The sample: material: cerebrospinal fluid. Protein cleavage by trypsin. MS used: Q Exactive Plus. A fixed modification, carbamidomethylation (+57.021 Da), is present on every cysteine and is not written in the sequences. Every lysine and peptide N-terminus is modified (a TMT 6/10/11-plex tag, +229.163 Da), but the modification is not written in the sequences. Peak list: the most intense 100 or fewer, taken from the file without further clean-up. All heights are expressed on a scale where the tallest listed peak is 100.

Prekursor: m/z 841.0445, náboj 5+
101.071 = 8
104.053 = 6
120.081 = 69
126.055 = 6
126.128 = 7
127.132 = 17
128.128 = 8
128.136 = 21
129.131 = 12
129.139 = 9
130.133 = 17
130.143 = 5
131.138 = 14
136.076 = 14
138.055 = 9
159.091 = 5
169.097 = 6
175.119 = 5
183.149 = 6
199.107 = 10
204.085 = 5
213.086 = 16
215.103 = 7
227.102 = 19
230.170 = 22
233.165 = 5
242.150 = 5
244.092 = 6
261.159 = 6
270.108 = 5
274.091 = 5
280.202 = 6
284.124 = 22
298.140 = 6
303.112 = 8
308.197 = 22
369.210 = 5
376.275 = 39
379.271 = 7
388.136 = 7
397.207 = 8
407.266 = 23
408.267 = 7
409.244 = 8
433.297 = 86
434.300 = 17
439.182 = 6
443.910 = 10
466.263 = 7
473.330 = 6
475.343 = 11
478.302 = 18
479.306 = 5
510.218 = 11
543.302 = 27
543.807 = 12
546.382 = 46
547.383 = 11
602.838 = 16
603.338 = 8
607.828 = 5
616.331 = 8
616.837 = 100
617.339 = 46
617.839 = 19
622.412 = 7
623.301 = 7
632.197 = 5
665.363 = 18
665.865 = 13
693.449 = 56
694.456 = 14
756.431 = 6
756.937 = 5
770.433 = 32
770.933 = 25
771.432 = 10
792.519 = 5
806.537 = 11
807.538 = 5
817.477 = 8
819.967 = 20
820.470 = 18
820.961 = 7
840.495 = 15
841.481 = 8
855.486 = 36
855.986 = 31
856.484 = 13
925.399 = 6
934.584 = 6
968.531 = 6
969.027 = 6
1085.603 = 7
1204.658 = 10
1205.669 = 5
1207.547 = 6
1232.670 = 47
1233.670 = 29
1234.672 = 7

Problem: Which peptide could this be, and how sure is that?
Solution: KDDNPGFPPLVAPEPDALCAAFQDNEQLFLGK
Confidence: confident

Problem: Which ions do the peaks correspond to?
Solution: 101.071 is Imm-Q; 120.081 is Imm-F; 126.128 is reporter ion; 127.132 is reporter ion; 128.128 is reporter ion; 128.136 is reporter ion; 129.131 is reporter ion; 129.139 is reporter ion; 130.133 is reporter ion; 130.143 is reporter ion; 131.138 is reporter ion; 169.097 is internal-AP; 199.107 is internal-PE-CO; 213.086 is internal-PD; 227.102 is internal-PE; 230.170 is cleaved tag; 233.165 is internal-LF-CO; 242.150 is internal-QL; 244.092 is internal-QD; 261.159 is internal-LF; 284.124 is internal-PDA; 298.140 is internal-APE; 303.112 is internal-CAA; 308.197 is internal-PPL; 376.275 is y1; 397.207 is internal-VAPE; 407.266 is internal-PPLV; 408.267 is internal-PPLV 13C; 409.244 is b3++; 433.297 is y2; 434.300 is y2 13C; 439.182 is internal-PEPD; 466.263 is b4++; 478.302 is internal-PPLVA; 479.306 is internal-PPLVA 13C; 510.218 is internal-PEPDA; 543.302 is b6++; 543.807 is b6++ 13C; 546.382 is y3; 547.383 is y3 13C; 607.828 is b7-H2O++; 616.837 is b7++; 617.339 is b7++ 13C; 617.839 is b7++ 13C2; 623.301 is internal-PEPDAL; 665.363 is b8++; 665.865 is b8++ 13C; 693.449 is y4; 694.456 is y4 13C; 770.433 is b10++; 770.933 is b10++ 13C; 771.432 is b10++ 13C2; 806.537 is y5; 807.538 is y5 13C; 817.477 is b3; 819.967 is b11++; 820.470 is b11++ 13C; 855.486 is b12++; 855.986 is b12++ 13C; 856.484 is b12++ 13C2; 934.584 is y6; 968.531 is b14++; 969.027 is b14++ 13C; 1085.603 is b6; 1232.670 is b7; 1233.670 is b7 13C; 1234.672 is b7 13C2

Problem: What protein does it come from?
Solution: Albumin (ALB, P49822), residues 130 to 161.

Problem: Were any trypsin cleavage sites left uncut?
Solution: The sequence shows 1: after K1.

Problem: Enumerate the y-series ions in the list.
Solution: y1, y2, y3, y4, y5 and y6.